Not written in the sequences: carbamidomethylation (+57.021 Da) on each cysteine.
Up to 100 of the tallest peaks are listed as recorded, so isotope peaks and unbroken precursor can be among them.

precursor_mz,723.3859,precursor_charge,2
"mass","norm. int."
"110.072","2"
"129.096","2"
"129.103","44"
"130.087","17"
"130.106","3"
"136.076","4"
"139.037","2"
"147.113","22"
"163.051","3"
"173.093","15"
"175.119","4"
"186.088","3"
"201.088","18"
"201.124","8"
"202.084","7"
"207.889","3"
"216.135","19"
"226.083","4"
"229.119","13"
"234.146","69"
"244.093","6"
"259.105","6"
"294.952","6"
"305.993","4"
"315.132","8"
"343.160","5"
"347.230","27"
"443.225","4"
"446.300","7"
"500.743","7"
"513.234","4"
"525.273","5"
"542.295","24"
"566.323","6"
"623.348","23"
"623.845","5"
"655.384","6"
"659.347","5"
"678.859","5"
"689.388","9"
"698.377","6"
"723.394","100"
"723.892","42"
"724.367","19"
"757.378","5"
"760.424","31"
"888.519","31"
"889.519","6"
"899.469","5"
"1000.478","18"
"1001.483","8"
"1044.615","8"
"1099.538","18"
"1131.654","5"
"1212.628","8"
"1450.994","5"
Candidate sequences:
1. AENSGVKANEVISK, very strong
Modifications: none; Chemical formula: C60H104N18O23; Error: +3.5 ppm; Cleavages seen: 10 of 13; Species: Homo sapiens; Order not shown by the fragments: A1-E2, G5-V6, N9-E10
Fragment matches: 147.113 y1 +K, 234.146 y2 +S, 347.230 y3 +I, 446.300 y4 +V, 689.388 y6 +NE, 760.424 y7 +A, 888.519 y8 +K, 1044.615 y10 +GV, 1131.654 y11 +S, 566.323 y11(2+), 623.348 y12(2+) +N, 201.088 b2 +AE, 315.132 b3 +N, 1000.478 b10, 500.743 b10(2+), 1099.538 b11 +V, 1212.628 b12 +I, 129.103 y1-18, 130.087 y1-17, 216.135 y2-18, 678.859 y13-18(2+), 173.093 a2, 186.088 AN internal, 201.124 IS internal, 202.084 NS internal, 226.083 EN-18 internal, 229.119 EV internal, 244.093 EN internal, 259.105 NSG internal, 343.160 NEV internal, 443.225 KANE internal, 130.106 y1-18 13C, 623.845 y12(2+) 13C, 889.519 y8 13C, 1001.483 b10 13C

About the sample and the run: This one is from Homo sapiens. Tandem mass spectra were obtained by HCD.